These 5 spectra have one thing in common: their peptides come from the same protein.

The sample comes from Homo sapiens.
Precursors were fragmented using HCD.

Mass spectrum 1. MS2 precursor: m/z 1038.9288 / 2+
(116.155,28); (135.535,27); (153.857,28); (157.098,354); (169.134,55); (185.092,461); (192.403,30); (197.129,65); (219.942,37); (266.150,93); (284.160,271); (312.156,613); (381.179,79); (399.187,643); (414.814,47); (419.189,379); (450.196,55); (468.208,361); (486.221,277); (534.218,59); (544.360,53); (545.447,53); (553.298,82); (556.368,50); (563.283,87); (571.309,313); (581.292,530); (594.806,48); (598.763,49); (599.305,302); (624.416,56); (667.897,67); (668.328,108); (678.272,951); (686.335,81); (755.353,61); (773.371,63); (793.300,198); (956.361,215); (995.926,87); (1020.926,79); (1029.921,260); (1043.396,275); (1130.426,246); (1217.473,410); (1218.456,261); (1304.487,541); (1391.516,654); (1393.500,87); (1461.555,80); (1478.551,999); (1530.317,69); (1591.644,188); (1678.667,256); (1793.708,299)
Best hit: SPVDSLSSSSSSYDGSDRED
Probability correct: 99%
What each peak is: 157.098: a2, 169.134: PV-CO internal, 185.092: b2, 197.129: PV internal, 266.150: b3-H2O, 284.160: b3, 312.156: PVD internal, 381.179: b4-H2O, 399.187: b4, 419.189: y3, 468.208: b5-H2O, 486.221: b5, 534.218: y4, 571.309: a6, 581.292: b6-H2O, 599.305: b6, 668.328: b7-H2O, 678.272: y6, 686.335: b7, 755.353: b8-H2O, 773.371: b8, 793.300: y7, 956.361: y8, 1029.921: precursor-H2O^2+, 1043.396: y9, 1130.426: y10, 1217.473: y11, 1304.487: y12, 1391.516: y13, 1478.551: y14, 1591.644: y15, 1678.667: y16, 1793.708: y17

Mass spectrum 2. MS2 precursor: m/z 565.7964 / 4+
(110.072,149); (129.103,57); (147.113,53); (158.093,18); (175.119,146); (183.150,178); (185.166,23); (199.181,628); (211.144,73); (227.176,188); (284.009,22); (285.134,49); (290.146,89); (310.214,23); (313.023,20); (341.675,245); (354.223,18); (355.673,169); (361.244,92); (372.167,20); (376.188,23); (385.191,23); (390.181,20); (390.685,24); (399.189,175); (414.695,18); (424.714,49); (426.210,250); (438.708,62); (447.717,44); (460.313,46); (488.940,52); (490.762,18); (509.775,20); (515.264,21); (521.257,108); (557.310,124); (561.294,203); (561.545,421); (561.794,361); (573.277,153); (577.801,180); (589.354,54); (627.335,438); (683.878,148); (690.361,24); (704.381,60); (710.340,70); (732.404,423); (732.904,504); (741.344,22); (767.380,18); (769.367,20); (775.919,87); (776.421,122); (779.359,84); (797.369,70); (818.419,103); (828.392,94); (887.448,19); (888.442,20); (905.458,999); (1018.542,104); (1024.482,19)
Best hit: PRGDFHSPIVLGRPPNTEDR
Probability correct: 99%
What each peak is: 110.072: immonium H, 158.093: y1-NH3, 175.119: y1, 183.150: PI-CO internal, 211.144: PI internal, 285.134: FH internal, 290.146: y2, 310.214: PIV internal, 355.673: b6^2+, 372.167: FHS internal, 390.181: b7-H2O^2+, 399.189: b7^2+, 414.695: y7^2+, 426.210: b4, 438.708: b8-H2O^2+, 447.717: b8^2+, 521.257: y9^2+, 561.294: precursor-H2O^4+, 561.545: precursor-NH3^4+, 561.794: precursor-NH3^4+ 13C, 573.277: b5, 577.801: y10^2+, 627.335: y11^2+, 683.878: y12^2+, 710.340: b6, 732.404: y13^2+, 732.904: y13^2+ 13C, 775.919: y14^2+, 776.421: y14^2+ 13C, 779.359: b7-H2O, 797.369: b7, 828.392: y7, 1024.482: y9-NH3

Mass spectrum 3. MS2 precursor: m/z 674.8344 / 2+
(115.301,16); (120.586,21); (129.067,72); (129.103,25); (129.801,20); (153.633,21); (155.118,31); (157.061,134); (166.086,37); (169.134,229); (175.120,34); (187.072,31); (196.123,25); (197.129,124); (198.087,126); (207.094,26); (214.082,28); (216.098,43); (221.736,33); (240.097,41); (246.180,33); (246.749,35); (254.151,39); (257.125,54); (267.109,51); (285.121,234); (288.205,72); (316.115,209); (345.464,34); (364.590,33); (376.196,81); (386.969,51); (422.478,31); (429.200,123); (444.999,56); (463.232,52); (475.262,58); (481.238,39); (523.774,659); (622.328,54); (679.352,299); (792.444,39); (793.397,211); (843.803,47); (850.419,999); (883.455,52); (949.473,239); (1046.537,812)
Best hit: AGSSPVGNGFVNSR
Probability correct: 99%
What each peak is: 129.067: b2, 169.134: PV-CO internal, 175.120: y1, 197.129: PV internal, 198.087: b3-H2O, 216.098: b3, 254.151: PVG internal, 285.121: b4-H2O, 376.196: y3, 475.262: y4, 481.238: b6-H2O, 523.774: y10^2+, 622.328: y5, 679.352: y6, 793.397: y7, 850.419: y8, 949.473: y9, 1046.537: y10

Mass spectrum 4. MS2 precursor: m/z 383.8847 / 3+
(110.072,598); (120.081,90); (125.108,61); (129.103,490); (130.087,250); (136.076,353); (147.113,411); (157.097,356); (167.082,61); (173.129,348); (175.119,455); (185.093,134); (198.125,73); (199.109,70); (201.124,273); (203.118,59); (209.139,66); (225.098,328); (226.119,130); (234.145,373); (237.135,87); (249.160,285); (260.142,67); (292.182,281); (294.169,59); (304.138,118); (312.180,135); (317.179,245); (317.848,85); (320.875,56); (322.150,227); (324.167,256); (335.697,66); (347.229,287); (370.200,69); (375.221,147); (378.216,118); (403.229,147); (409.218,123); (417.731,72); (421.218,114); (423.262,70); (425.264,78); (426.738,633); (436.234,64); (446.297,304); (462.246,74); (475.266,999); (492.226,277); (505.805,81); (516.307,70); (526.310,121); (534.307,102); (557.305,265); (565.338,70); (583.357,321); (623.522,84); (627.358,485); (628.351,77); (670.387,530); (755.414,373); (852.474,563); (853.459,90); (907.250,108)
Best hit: LSPPQTTLHR
Probability correct: 99%
What each peak is: 110.072: immonium H, 173.129: a2, 175.119: y1, 201.124: b2, 294.169: y2-H2O, 312.180: y2, 317.179: y8^3+, 378.216: y6^2+, 417.731: y7-H2O^2+, 425.264: y3, 426.738: y7^2+, 475.266: y8^2+, 526.310: y4, 627.358: y5, 755.414: y6, 852.474: y7

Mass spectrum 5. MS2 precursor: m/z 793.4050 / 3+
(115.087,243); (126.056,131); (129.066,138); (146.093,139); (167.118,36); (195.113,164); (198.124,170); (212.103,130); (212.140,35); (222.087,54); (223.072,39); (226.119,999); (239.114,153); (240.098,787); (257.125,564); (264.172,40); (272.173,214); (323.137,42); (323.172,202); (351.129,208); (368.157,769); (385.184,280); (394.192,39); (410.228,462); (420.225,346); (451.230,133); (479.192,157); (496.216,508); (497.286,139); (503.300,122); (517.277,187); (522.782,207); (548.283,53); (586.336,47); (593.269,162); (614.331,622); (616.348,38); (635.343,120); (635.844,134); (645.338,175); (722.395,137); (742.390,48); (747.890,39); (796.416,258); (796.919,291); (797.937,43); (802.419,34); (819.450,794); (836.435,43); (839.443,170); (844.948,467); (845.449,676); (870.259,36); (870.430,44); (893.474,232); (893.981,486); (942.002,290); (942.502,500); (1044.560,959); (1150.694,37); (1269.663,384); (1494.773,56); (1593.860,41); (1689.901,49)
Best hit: (-17.03)-QQQQPPPPPQPQPQPPQPQPR
Probability correct: 99%
What each peak is: 167.118: PP-CO internal, 195.113: PP internal, 198.124: QP-CO internal, 212.103: a2, 222.087: b2-H2O, 223.072: b2-NH3, 226.119: QP internal, 240.098: b2, 257.125: QQ internal, 272.173: y2, 323.172: QPP internal, 351.129: b3-NH3, 368.157: b3, 385.184: QQQ internal, 410.228: y7^2+, 420.225: QPPP internal, 451.230: QQPP internal, 479.192: b4-NH3, 496.216: b4, 497.286: y4, 517.277: PPPPQ internal, 522.782: y9^2+, 548.283: PPQPQ internal, 593.269: b5, 614.331: PPPPPQ internal, 635.343: y11^2+, 635.844: y11^2+ 13C, 645.338: PPPQPQ internal, 722.395: y6, 747.890: y13^2+, 796.416: y14^2+, 796.919: y14^2+ 13C, 802.419: y7-NH3, 819.450: y7, 836.435: y15-NH3^2+, 844.948: y15^2+, 845.449: y15^2+ 13C, 893.474: y16^2+, 893.981: y16^2+ 13C, 942.002: y17^2+, 942.502: y17^2+ 13C, 1044.560: y9, 1269.663: y11, 1494.773: y13

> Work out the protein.
Myocyte-specific enhancer factor 2A (MEF2A, Q02078).

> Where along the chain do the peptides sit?
LSPPQTTLHR (180-189), AGSSPVGNGFVNSR (220-233), QQQQPPPPPQPQPQPPQPQPR (427-447), SPVDSLSSSSSSYDGSDRED (453-472), PRGDFHSPIVLGRPPNTEDR (473-492).

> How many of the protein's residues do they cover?
85 of 507 residues (17%).